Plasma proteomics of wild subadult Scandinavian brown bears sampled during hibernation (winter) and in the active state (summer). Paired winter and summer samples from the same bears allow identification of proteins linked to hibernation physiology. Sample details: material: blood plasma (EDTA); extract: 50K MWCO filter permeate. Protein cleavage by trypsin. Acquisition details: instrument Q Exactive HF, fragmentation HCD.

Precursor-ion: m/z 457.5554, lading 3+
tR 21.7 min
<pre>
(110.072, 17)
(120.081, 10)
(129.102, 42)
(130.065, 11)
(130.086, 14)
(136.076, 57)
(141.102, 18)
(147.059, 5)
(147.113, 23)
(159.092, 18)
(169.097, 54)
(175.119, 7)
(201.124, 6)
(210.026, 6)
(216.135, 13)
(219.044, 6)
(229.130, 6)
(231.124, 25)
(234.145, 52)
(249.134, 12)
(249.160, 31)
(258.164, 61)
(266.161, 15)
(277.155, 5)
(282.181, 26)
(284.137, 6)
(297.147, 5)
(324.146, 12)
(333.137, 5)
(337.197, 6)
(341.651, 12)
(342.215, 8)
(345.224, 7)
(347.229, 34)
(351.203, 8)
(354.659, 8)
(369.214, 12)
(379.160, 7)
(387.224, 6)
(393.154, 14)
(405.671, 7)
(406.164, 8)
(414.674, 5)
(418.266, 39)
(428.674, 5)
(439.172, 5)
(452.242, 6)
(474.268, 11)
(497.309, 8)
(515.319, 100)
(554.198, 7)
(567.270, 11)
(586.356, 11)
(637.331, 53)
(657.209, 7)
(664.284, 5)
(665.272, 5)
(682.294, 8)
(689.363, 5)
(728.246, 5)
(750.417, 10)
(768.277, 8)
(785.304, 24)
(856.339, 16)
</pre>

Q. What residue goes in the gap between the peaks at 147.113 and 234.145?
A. Taking the difference yields 87.032, in agreement with serine (S), residue mass 87.032.

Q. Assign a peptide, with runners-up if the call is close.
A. KHWDDCAPALSK, 99%

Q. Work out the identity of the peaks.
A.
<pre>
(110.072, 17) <imm H>
(120.081, 10) <unknown>
(129.102, 42) <y1-H2O>
(130.065, 11) <unknown>
(130.086, 14) <y1-NH3>
(136.076, 57) <unknown>
(141.102, 18) <internal-AP-CO>
(147.059, 5) <unknown>
(147.113, 23) <y1>
(159.092, 18) <imm W>
(169.097, 54) <internal-AP>
(175.119, 7) <unknown>
(201.124, 6) <y4-NH3++>
(210.026, 6) <unknown>
(216.135, 13) <y2-H2O>
(219.044, 6) <internal-DC>
(229.130, 6) <unknown>
(231.124, 25) <unknown>
(234.145, 52) <y2>
(249.134, 12) <b2-NH3>
(249.160, 31) <y5-H2O++>
(258.164, 61) <y5++>
(266.161, 15) <b2>
(277.155, 5) <unknown>
(282.181, 26) <internal-PAL>
(284.137, 6) <b4++>
(297.147, 5) <unknown>
(324.146, 12) <internal-HW>
(333.137, 5) <b5-NH3++>
(337.197, 6) <unknown>
(341.651, 12) <b5++>
(342.215, 8) <unknown>
(345.224, 7) <unknown>
(347.229, 34) <y3>
(351.203, 8) <unknown>
(354.659, 8) <unknown>
(369.214, 12) <internal-PALS>
(379.160, 7) <unknown>
(387.224, 6) <unknown>
(393.154, 14) <b6++>
(405.671, 7) <unknown>
(406.164, 8) <unknown>
(414.674, 5) <unknown>
(418.266, 39) <y4>
(428.674, 5) <b7++>
(439.172, 5) <internal-HWD>
(452.242, 6) <b3>
(474.268, 11) <unknown>
(497.309, 8) <y5-H2O>
(515.319, 100) <y5>
(554.198, 7) <internal-HWDD>
(567.270, 11) <b4>
(586.356, 11) <y6>
(637.331, 53) <unknown>
(657.209, 7) <unknown>
(664.284, 5) <b5-H2O>
(665.272, 5) <b5-NH3>
(682.294, 8) <b5>
(689.363, 5) <y7>
(728.246, 5) <unknown>
(750.417, 10) <unknown>
(768.277, 8) <b6-NH3>
(785.304, 24) <b6>
(856.339, 16) <b7>
</pre>